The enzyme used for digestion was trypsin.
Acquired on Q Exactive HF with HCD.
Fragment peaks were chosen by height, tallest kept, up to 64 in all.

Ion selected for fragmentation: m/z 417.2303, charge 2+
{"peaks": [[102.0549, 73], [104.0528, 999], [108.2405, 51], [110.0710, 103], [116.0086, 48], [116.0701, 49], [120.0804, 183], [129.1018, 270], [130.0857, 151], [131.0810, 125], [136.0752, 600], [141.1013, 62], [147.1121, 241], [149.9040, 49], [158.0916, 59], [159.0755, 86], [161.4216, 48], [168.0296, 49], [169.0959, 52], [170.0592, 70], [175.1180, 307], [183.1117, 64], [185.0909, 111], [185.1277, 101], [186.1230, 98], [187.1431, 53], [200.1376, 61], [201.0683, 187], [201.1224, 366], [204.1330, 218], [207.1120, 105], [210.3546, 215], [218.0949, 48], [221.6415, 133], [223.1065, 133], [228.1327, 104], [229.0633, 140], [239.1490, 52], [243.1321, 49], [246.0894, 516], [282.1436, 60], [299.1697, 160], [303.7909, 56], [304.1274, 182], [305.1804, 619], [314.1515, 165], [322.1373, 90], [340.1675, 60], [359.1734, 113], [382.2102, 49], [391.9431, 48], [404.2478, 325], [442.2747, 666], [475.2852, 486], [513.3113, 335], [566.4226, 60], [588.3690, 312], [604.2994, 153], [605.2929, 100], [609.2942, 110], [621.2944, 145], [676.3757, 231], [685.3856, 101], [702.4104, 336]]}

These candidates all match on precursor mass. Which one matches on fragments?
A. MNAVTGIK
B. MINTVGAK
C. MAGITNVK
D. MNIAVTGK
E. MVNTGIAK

Option D, MNIAVTGK.

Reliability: 0.99
What each peak is:
mz,ion
147.1121,y1
204.1330,y2
305.1804,y3
404.2478,y4
475.2852,y5
588.3690,y6
702.4104,y7
246.0894,b2
359.1734,b3
129.1018,y1-H2O
130.0857,y1-NH3
186.1230,y2-H2O
685.3856,y7-NH3
229.0633,b2-NH3
218.0949,a2
131.0810,int TG-CO
159.0755,int TG
183.1117,int VT-H2O
185.1277,int IA
200.1376,int NI-CO
201.1224,int VT
228.1327,int NI
299.1697,int NIA
104.0528,imm(M)